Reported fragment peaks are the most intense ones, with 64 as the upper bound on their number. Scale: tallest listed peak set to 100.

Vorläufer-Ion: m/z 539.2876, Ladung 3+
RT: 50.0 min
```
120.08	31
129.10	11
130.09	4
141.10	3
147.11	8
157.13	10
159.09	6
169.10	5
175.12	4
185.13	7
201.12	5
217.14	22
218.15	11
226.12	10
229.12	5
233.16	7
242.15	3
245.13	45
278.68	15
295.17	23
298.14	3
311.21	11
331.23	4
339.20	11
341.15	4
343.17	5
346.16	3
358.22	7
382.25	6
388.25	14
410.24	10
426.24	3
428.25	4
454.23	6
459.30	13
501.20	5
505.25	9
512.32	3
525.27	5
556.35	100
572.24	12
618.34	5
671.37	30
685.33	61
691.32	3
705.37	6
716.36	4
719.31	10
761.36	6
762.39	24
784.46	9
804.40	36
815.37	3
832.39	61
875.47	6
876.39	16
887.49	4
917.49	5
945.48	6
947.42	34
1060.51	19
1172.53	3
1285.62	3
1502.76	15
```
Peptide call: IADRNDFLDPAGLAK
Confidence in the match: 99%
Modifications: none
Explained intensity: 65%
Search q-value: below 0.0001
Protein match: F-box domain-containing protein (SMACR_02533, A0A8S8ZLJ6)
Order taken from the database: D3-D6
Explained peaks: 147.11 y1, 218.15 y2, 331.23 y3, 388.25 y4, 459.30 y5, 556.35 y6, 278.68 y6(2+), 671.37 y7, 784.46 y8, 716.36 y13(2+), 1502.76 y14, 185.13 b2, 685.33 b6, 343.17 b6(2+), 832.39 b7, 945.48 b8, 1060.51 b9, 1285.62 b12, 129.10 y1-H2O, 130.09 y1-NH3, 201.12 y2-NH3, 815.37 b7-NH3, 157.13 a2, 804.40 a7, 917.49 a8, 141.10 internal-PA-CO, 169.10 internal-PA, 226.12 internal-PAG, 229.12 internal-LD, 242.15 internal-AGL, 339.20 internal-PAGL, 341.15 internal-DPAG, 410.24 internal-PAGLA, 501.20 internal-DRND, 120.08 immonium F
Probably co-isolated: DSLGSLGWSR [z=2] - 175.12 y1, 505.25 y4, 618.34 y5, 705.37 y6, 762.39 y7, 875.47 y8

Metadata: Species: Sordaria macrospora. Experimental condition: strain: R19027 (wild type); genotype: wild type; genome: PRJNA391581; material: mycelium; time: 7 days; medium: BMM liquid medium; method: trypsin digestion, pH 8. The protease used was trypsin.